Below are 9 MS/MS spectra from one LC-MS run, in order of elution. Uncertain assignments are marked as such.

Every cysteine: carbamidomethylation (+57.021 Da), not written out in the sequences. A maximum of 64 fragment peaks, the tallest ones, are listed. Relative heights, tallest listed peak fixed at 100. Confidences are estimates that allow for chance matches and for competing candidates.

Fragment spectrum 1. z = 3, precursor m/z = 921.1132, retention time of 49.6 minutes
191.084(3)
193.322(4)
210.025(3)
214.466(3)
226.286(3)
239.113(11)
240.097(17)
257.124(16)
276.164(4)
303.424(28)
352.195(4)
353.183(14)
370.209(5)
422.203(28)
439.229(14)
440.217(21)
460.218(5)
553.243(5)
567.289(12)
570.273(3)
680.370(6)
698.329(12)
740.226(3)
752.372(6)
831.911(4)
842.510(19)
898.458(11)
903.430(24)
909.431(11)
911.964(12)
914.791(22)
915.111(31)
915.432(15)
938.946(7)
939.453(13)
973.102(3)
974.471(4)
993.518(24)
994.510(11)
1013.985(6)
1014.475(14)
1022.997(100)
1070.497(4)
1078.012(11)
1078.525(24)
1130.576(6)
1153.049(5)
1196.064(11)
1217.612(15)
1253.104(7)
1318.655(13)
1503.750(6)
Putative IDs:
#1 QQLSMQPAAGSSAGQTSHGQQIQYTR via the M+1 peak (prob. 99%)
Organism: Drosophila virilis
Labelled peaks:
191.084(3) "unknown"
193.322(4) "unknown"
210.025(3) "unknown"
214.466(3) "unknown"
226.286(3) "unknown"
239.113(11) "b(2)-H2O"
240.097(17) "b(2)-NH3"
257.124(16) "b(2)"
276.164(4) "y(2)"
303.424(28) "unknown"
352.195(4) "b(3)-H2O"
353.183(14) "b(3)-NH3"
370.209(5) "b(3)"
422.203(28) "y(3)-NH3"
439.229(14) "y(3)"
440.217(21) "b(4)-NH3"
460.218(5) "unknown"
553.243(5) "unknown"
567.289(12) "y(4)"
570.273(3) "b(5)-H2O"
680.370(6) "y(5)"
698.329(12) "b(6)-H2O"
740.226(3) "unknown"
752.372(6) "y(13)(2+)"
831.911(4) "unknown"
842.510(19) "unknown"
898.458(11) "unknown"
903.430(24) "y(17)(2+)"
909.431(11) "unknown"
911.964(12) "unknown"
914.791(22) "unknown"
915.111(31) "precursor-NH3(3+)"
915.432(15) "unknown"
938.946(7) "y(18)(2+)"
939.453(13) "y(18)(2+) isotope"
973.102(3) "unknown"
974.471(4) "y(19)(2+)"
993.518(24) "y(8)"
994.510(11) "unknown"
1013.985(6) "y(20)-H2O(2+)"
1014.475(14) "y(20)-NH3(2+)"
1022.997(100) "y(20)(2+)"
1070.497(4) "unknown"
1078.012(11) "y(21)-H2O(2+)"
1078.525(24) "y(21)-NH3(2+)"
1130.576(6) "y(9)"
1153.049(5) "b(23)-NH3(2+)"
1196.064(11) "y(23)(2+)"
1217.612(15) "y(10)"
1253.104(7) "unknown"
1318.655(13) "y(11)"
1503.750(6) "y(13)"

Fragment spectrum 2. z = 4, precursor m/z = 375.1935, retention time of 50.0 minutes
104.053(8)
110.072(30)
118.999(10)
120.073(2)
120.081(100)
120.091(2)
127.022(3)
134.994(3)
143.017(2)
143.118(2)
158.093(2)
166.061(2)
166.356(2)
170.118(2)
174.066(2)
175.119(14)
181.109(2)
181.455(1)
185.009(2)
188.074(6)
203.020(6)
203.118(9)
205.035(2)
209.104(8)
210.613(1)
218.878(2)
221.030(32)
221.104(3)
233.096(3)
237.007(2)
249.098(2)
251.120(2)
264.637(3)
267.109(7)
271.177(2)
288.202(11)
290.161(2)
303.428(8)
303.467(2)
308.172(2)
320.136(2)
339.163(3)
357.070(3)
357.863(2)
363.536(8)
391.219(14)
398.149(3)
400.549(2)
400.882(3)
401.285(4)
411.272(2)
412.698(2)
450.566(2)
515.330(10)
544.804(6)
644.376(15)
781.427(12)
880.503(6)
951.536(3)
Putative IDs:
#1 FMEHAVHENILR via the M+2 peak (prob. 99%)
Organism: Drosophila virilis
Labelled peaks:
104.053(8) "immonium M"
110.072(30) "immonium H"
118.999(10) "unknown"
120.073(2) "unknown"
120.081(100) "immonium F"
120.091(2) "unknown"
127.022(3) "unknown"
134.994(3) "unknown"
143.017(2) "unknown"
143.118(2) "unknown"
158.093(2) "y(1)-NH3"
166.061(2) "unknown"
166.356(2) "unknown"
170.118(2) "unknown"
174.066(2) "unknown"
175.119(14) "y(1)"
181.109(2) "int HA-CO"
181.455(1) "unknown"
185.009(2) "unknown"
188.074(6) "unknown"
203.020(6) "unknown"
203.118(9) "unknown"
205.035(2) "unknown"
209.104(8) "int HA"
210.613(1) "unknown"
218.878(2) "unknown"
221.030(32) "unknown"
221.104(3) "unknown"
233.096(3) "unknown"
237.007(2) "unknown"
249.098(2) "int EH-H2O"
251.120(2) "a(2)"
264.637(3) "unknown"
267.109(7) "int EH"
271.177(2) "y(2)-NH3"
288.202(11) "y(2)"
290.161(2) "unknown"
303.428(8) "unknown"
303.467(2) "unknown"
308.172(2) "int HAV"
320.136(2) "unknown"
339.163(3) "unknown"
357.070(3) "unknown"
357.863(2) "unknown"
363.536(8) "y(9)(3+)"
391.219(14) "y(6)(2+)"
398.149(3) "int MEH"
400.549(2) "unknown"
400.882(3) "unknown"
401.285(4) "y(3)"
411.272(2) "unknown"
412.698(2) "unknown"
450.566(2) "unknown"
515.330(10) "y(4)"
544.804(6) "y(9)(2+)"
644.376(15) "y(5)"
781.427(12) "y(6)"
880.503(6) "y(7)"
951.536(3) "y(8)"

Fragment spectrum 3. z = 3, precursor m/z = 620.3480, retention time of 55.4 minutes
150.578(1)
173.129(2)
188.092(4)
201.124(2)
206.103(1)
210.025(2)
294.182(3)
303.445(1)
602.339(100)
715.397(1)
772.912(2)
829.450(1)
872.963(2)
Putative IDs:
#1 LSLDSSNVQHEKLIFK via the M+1 peak (prob. 90%)
Organism: Drosophila virilis
Labelled peaks:
150.578(1) "unknown"
173.129(2) "a(2)"
188.092(4) "unknown"
201.124(2) "b(2)"
206.103(1) "unknown"
210.025(2) "unknown"
294.182(3) "y(2)"
303.445(1) "unknown"
602.339(100) "unknown"
715.397(1) "y(12)(2+)"
772.912(2) "y(13)(2+)"
829.450(1) "y(14)(2+)"
872.963(2) "y(15)(2+)"

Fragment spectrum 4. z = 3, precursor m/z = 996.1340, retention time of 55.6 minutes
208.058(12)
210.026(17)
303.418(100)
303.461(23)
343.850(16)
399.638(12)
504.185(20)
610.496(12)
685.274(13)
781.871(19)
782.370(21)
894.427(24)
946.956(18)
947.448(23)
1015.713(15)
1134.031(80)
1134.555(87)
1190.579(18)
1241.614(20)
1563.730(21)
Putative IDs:
#1 MSGNNTICTITTQPKEWQGATESASGSK via the M+2 peak (prob. 60%)
#2 something else (prob. 40%)
Labelled peaks:
208.058(12) "unknown"
210.026(17) "unknown"
303.418(100) "unknown"
303.461(23) "unknown"
343.850(16) "unknown"
399.638(12) "unknown"
504.185(20) "b(5)"
610.496(12) "unknown"
685.274(13) "unknown"
781.871(19) "y(15)(2+)"
782.370(21) "y(15)(2+) isotope"
894.427(24) "y(10)"
946.956(18) "y(18)(2+)"
947.448(23) "unknown"
1015.713(15) "unknown"
1134.031(80) "y(21)(2+)"
1134.555(87) "unknown"
1190.579(18) "y(22)(2+)"
1241.614(20) "unknown"
1563.730(21) "unknown"

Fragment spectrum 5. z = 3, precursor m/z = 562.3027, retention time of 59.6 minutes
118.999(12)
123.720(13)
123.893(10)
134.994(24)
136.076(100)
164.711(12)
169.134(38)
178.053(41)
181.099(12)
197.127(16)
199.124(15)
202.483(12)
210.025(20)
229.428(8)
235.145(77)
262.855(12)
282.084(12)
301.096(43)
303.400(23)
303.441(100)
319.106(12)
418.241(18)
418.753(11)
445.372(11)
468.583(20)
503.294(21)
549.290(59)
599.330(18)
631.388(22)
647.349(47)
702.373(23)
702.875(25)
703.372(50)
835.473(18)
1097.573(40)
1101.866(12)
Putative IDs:
#1 YVQPVFDGFKTLNR via the M+1 peak (prob. 90%)
Organism: Drosophila virilis
Labelled peaks:
118.999(12) "unknown"
123.720(13) "unknown"
123.893(10) "unknown"
134.994(24) "unknown"
136.076(100) "immonium Y"
164.711(12) "unknown"
169.134(38) "int PV-CO"
178.053(41) "unknown"
181.099(12) "unknown"
197.127(16) "int PV"
199.124(15) "unknown"
202.483(12) "unknown"
210.025(20) "unknown"
229.428(8) "unknown"
235.145(77) "a(2)"
262.855(12) "unknown"
282.084(12) "unknown"
301.096(43) "unknown"
303.400(23) "unknown"
303.441(100) "unknown"
319.106(12) "unknown"
418.241(18) "y(7)(2+)"
418.753(11) "unknown"
445.372(11) "unknown"
468.583(20) "unknown"
503.294(21) "y(4)"
549.290(59) "y(9)(2+)"
599.330(18) "unknown"
631.388(22) "y(5)"
647.349(47) "y(11)(2+)"
702.373(23) "y(12)-H2O(2+)"
702.875(25) "y(12)-NH3(2+)"
703.372(50) "y(12)-NH3(2+) isotope"
835.473(18) "y(7)"
1097.573(40) "y(9)"
1101.866(12) "unknown"

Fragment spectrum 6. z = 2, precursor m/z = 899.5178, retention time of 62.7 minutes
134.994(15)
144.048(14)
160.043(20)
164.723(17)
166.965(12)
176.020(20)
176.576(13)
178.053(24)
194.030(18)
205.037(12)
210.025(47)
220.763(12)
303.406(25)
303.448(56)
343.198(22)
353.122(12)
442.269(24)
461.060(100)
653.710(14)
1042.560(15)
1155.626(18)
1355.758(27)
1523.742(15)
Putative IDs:
#1 TLQVVTLSHTLLTNTR via the M+1 peak (prob. 90%)
Organism: Drosophila virilis
Labelled peaks:
134.994(15) "unknown"
144.048(14) "unknown"
160.043(20) "unknown"
164.723(17) "unknown"
166.965(12) "unknown"
176.020(20) "unknown"
176.576(13) "unknown"
178.053(24) "unknown"
194.030(18) "unknown"
205.037(12) "unknown"
210.025(47) "unknown"
220.763(12) "unknown"
303.406(25) "unknown"
303.448(56) "unknown"
343.198(22) "b(3)"
353.122(12) "unknown"
442.269(24) "b(4)"
461.060(100) "unknown"
653.710(14) "unknown"
1042.560(15) "y(9)"
1155.626(18) "y(10)"
1355.758(27) "y(12)"
1523.742(15) "unknown"

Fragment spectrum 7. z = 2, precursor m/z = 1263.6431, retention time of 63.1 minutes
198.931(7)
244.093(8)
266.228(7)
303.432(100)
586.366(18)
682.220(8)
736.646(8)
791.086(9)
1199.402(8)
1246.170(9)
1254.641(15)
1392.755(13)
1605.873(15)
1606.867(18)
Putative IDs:
#1 ENYLEGNVNVESYEKGILIQGR via the M+2 peak (prob. 60%)
#2 something else (prob. 40%)
Labelled peaks:
198.931(7) "unknown"
244.093(8) "b(2)"
266.228(7) "unknown"
303.432(100) "unknown"
586.366(18) "y(5)"
682.220(8) "unknown"
736.646(8) "unknown"
791.086(9) "unknown"
1199.402(8) "unknown"
1246.170(9) "unknown"
1254.641(15) "unknown"
1392.755(13) "y(12)"
1605.873(15) "y(14)"
1606.867(18) "y(14) isotope"

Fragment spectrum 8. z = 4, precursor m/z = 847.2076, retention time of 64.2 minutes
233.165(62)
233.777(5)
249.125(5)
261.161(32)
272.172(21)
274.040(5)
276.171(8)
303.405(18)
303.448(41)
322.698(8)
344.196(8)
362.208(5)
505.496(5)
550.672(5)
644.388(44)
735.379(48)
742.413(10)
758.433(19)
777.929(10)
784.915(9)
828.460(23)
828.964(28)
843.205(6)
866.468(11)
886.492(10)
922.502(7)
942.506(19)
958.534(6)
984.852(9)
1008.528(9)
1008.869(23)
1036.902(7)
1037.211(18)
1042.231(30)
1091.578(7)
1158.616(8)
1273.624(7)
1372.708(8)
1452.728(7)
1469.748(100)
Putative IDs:
#1 LFTAQNIMRPQIQFKVPVDNSAQNPFKPR via the M+1 peak (prob. 99%)
Organism: Drosophila virilis
Labelled peaks:
233.165(62) "a(2)"
233.777(5) "unknown"
249.125(5) "int FT"
261.161(32) "b(2)"
272.172(21) "y(2)"
274.040(5) "unknown"
276.171(8) "int FK"
303.405(18) "unknown"
303.448(41) "unknown"
322.698(8) "y(5)(2+)"
344.196(8) "b(3)-H2O"
362.208(5) "b(3)"
505.496(5) "unknown"
550.672(5) "unknown"
644.388(44) "y(5)"
735.379(48) "y(13)(2+)"
742.413(10) "unknown"
758.433(19) "y(6)"
777.929(10) "unknown"
784.915(9) "y(14)(2+)"
828.460(23) "unknown"
828.964(28) "unknown"
843.205(6) "unknown"
866.468(11) "y(22)(3+)"
886.492(10) "y(7)"
922.502(7) "y(16)(2+)"
942.506(19) "unknown"
958.534(6) "b(16)(2+)"
984.852(9) "y(25)(3+)"
1008.528(9) "y(26)(3+)"
1008.869(23) "y(26)(3+) isotope"
1036.902(7) "unknown"
1037.211(18) "unknown"
1042.231(30) "y(27)(3+)"
1091.578(7) "unknown"
1158.616(8) "y(10)"
1273.624(7) "y(11)"
1372.708(8) "y(12)"
1452.728(7) "y(13)-NH3"
1469.748(100) "y(13)"

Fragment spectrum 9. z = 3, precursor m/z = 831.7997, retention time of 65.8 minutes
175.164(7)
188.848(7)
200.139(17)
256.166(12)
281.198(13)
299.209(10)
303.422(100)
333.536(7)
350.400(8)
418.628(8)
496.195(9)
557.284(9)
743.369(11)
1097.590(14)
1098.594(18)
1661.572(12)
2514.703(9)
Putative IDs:
#1 AKVPTVGKNTPSLTEILAFYQSK via the M+1 peak (prob. 60%)
#2 something else (prob. 40%)
Labelled peaks:
175.164(7) "unknown"
188.848(7) "unknown"
200.139(17) "b(2)"
256.166(12) "unknown"
281.198(13) "b(3)-H2O"
299.209(10) "b(3)"
303.422(100) "unknown"
333.536(7) "unknown"
350.400(8) "unknown"
418.628(8) "unknown"
496.195(9) "unknown"
557.284(9) "unknown"
743.369(11) "y(6)"
1097.590(14) "y(20)(2+)"
1098.594(18) "y(9)"
1661.572(12) "unknown"
2514.703(9) "unknown"

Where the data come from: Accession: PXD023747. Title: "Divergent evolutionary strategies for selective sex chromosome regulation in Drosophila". The sample material stems from Drosophila virilis. The study asks how the dosage compensation complex selects X-chromosome binding sites in Drosophila virilis compared with D. melanogaster. FLAG-tagged virilis MSL2 was affinity-purified and its interacting proteins identified by label-free mass spectrometry against FLAG-only control pull-downs, with 4 biological replicates each. Sample details: treatment: FLAG-only control pull-down; extract: anti-FLAG affinity purification, on-bead tryptic digest. The sample was digested using trypsin. Recorded with HCD fragmentation (instrument: Q Exactive HF).